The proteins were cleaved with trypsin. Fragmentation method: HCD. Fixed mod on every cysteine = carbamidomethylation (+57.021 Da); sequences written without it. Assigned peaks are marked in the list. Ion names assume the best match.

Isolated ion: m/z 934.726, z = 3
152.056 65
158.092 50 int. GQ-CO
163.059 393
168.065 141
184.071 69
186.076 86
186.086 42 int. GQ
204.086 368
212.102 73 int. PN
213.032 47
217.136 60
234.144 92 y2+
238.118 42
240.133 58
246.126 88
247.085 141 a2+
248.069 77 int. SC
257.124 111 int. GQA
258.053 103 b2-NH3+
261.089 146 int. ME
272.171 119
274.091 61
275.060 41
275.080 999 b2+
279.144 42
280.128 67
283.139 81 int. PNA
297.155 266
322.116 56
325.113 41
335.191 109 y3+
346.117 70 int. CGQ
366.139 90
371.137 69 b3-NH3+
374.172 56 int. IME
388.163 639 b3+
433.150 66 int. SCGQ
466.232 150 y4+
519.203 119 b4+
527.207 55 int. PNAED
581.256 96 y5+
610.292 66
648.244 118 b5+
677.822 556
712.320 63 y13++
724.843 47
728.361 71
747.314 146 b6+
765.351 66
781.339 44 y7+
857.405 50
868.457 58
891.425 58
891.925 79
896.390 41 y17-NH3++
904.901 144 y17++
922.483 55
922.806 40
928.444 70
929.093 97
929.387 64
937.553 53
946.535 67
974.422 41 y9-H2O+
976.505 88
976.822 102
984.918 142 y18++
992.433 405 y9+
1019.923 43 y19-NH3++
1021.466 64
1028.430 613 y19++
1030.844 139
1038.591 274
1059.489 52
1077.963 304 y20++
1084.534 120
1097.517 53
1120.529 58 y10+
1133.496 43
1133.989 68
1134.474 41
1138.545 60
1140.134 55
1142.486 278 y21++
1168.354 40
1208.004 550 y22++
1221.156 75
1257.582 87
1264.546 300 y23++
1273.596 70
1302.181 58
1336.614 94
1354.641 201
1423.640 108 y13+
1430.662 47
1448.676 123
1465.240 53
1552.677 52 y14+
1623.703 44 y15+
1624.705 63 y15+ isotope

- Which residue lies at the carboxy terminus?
  Lysine, written K.

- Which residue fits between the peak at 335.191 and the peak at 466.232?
  Delta = 131.041; match: methionine (M) (residue mass 131.040).

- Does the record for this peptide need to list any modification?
  Modifications to report: none.

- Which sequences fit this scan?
  NCIMEVSCGQAESSEKPNAEDMTSK
Probability correct: 0.99